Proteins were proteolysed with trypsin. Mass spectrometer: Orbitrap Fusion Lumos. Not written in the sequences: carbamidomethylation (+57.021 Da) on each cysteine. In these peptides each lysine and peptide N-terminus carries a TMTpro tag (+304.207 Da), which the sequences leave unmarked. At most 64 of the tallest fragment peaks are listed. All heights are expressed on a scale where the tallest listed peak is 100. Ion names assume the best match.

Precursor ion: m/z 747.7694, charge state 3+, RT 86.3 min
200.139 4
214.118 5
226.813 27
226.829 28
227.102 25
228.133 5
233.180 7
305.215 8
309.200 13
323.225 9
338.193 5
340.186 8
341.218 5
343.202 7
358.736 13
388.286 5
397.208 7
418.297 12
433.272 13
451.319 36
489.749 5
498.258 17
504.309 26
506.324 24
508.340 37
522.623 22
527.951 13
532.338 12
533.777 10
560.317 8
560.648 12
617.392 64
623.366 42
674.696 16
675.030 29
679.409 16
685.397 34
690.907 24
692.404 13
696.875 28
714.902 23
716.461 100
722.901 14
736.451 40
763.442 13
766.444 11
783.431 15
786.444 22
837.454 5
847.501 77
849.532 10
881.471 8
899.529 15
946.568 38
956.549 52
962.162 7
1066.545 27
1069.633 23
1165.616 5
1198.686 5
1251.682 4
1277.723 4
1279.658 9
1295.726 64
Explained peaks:
y6 685.397
y6^2 343.202
y7 +T 786.444
y8 +L 899.529
y9 +G 956.549
y10 +I 1069.633
y11 +E 1198.686
y12 +P 1295.726
b1 +Q 433.272
b2 +A 504.309
b3 +L 617.392
b4 +V 716.461
b5 +M 847.501
b6 +V 946.568
y12-H2O 1277.723
internal-PE 227.102
internal-PEI 340.186
internal-PEIG 397.208
intact tag 305.215
Likeliest peptide: QALVMVPEIGLTPQTIAR, confident, 99%
Molecular formula: C94[13C]7H174N24[15N]2O28S | Calculated monoisotopic mass: 2240.2887 Da | Error: -1.0 ppm | Residues whose order the peaks leave open: P13-R18